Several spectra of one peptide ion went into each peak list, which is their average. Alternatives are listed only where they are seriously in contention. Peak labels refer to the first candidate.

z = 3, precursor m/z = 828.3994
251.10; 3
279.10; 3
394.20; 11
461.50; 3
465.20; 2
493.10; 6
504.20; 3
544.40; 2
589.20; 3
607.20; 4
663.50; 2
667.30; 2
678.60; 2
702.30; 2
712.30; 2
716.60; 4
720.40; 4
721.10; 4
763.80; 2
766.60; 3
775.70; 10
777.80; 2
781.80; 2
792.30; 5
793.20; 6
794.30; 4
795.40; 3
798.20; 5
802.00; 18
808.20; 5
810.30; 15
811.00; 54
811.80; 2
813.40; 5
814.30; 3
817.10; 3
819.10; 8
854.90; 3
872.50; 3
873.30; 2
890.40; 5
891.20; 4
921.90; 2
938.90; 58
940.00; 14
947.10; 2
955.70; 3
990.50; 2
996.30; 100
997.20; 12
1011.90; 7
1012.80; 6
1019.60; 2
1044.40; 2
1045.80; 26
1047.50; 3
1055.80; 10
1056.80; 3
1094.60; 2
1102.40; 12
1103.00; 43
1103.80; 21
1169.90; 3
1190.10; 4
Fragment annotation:
ion	m/z
y17++	996.30
y16++	938.90
y19++	1103.00
y18++	1045.80
b3	394.20
b18++	1055.80
b4	493.10
y13++	798.20
y12++	716.60
b5	607.20
y14++	854.90
y4	461.50
b16++	955.70
b5-H2O	589.20
a2	251.10
b2	279.10
Top candidate: DYDVNPANYSTHYLQQLSNLK
Chance of being right: 99%
PTMs: none | Elemental formula: C110H163N29O37 | Calculated monoisotopic mass: 2482.1765 Da | Source protein: TATA-binding protein-associated factor mot1 (mot1, O43065) | Taxon: Schizosaccharomyces pombe

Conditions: Source organism: Schizosaccharomyces pombe. Precursor fragmentation: CID. Fragment tolerance: 0.5 m/z.